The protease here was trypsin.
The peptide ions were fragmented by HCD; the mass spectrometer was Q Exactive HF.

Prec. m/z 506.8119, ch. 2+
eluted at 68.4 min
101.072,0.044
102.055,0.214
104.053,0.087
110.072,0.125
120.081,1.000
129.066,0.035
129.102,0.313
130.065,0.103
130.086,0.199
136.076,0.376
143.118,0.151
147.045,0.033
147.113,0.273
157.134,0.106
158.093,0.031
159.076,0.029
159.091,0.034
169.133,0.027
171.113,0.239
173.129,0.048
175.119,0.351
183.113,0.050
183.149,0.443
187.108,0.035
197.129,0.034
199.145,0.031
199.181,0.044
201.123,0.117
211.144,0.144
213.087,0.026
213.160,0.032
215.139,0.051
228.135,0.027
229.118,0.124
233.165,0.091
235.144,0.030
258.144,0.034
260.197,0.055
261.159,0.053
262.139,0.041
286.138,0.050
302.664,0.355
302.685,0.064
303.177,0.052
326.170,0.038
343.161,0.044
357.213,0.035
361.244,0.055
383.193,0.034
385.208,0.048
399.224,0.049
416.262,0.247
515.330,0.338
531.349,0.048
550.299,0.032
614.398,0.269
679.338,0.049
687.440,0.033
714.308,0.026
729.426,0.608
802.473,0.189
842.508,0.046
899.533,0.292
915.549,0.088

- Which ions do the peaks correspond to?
  101.072  Imm-Q
143.118  a2
158.093  y1-17
171.113  b2
175.119  y1
286.138  int(GID)
303.177  y2
385.208  int(GIDV)
399.224  b4
416.262  y3
515.330  y4
614.398  y5
729.426  y6
842.508  y7
899.533  y8

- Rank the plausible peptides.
  LGIDVVLQR (confident, 99%)

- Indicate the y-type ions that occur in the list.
  y1, y2, y3, y4, y5, y6, y7 and y8.